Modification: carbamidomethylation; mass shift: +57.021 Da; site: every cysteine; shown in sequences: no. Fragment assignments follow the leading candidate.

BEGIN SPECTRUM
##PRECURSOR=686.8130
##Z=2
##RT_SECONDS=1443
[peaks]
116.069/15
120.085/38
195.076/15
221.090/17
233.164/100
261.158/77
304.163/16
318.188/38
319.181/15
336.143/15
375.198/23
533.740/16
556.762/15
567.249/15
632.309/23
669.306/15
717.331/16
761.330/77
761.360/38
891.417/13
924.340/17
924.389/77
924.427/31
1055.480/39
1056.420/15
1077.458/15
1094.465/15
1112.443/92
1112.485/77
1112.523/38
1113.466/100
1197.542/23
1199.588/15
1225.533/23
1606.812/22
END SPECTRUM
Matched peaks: 304.163 -> y2 +ER, 375.198 -> y3 +A, 632.309 -> y5 +EQ, 761.330 -> y6 +E, 924.389 -> y7 +Y, 1055.480 -> y8 +M, 1112.485 -> y9 +G, 1225.533 -> y10 +L, 261.158 -> b2 +FL, 318.188 -> b3 +G, 1094.465 -> y9-H2O, 120.085 -> a1, 233.164 -> a2
ID: FLGMYEEQAER 0.99
Modified residues: none; Chemical formula: C60H89N15O20S; Monoisotopic mass: 1371.6129 Da; Mass error: -1.1 ppm; Intensity explained: 52%; Residues the ladder does not order: E7-Q8, E10-R11

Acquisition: Organism of origin: Opisthorchis viverrini. The study characterises the proteome of purified 120k extracellular vesicles secreted by adult Opisthorchis viverrini liver flukes. The vesicles were split by sequential extraction into surface peptides released by trypsin shaving, intravesicular cargo proteins and membrane proteins. Cargo and membrane proteins were each run on a gel and cut into five slices. The sample: material: 120k extracellular vesicles from adult worm excretory/secretory products; medium: RPMI 1640 with 1% glucose; extract: intravesicular cargo proteins (sonication release); fraction: gel slice 3. The digestion used trypsin. Data were collected on TripleTOF 6600.